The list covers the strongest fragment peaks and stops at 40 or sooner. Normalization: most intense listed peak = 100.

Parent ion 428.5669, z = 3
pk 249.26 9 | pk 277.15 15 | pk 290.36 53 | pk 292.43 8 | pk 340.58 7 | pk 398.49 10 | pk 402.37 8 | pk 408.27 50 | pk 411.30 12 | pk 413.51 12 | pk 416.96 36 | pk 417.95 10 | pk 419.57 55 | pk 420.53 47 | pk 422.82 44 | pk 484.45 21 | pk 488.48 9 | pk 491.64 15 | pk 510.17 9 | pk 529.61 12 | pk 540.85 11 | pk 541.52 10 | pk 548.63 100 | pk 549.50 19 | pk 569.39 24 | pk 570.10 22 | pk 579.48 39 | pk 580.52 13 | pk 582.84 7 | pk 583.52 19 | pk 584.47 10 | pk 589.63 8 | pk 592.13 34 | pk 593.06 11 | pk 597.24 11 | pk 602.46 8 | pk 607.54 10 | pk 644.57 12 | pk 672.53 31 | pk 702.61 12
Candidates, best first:
1. TSNWIVVATHR, probability 0.99
Mods: none
Precursor mass error: +0.5 ppm
Matched intensity: 34%
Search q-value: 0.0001
Protein: Dipeptidylpeptidase IV N-terminal domain-containing protein (SELMODRAFT_121622, D8SPD4)
Location: 272-282
Species: Selaginella moellendorffii
Annotated peaks: 292.43 y5(2+) | 398.49 y7(2+) | 413.51 y3 | 422.82 precursor-H2O(3+) | 484.45 y4 | 491.64 y8(2+) | 548.63 y9(2+) | 582.84 y10-H2O(2+) | 583.52 y5 | 584.47 y5 13C | 592.13 y10(2+) | 602.46 b5

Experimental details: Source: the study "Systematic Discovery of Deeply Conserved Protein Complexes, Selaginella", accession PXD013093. The material is from Selaginella moellendorffii. Sample details: run type: fraction series; material: green tissue; extract: native protein extract, size exclusion chromatography; fraction: SEC fraction 20. Proteins were subjected to digestion with trypsin. Run on Orbitrap Fusion Lumos. The fragment scans are low resolution (about ±0.5 m/z).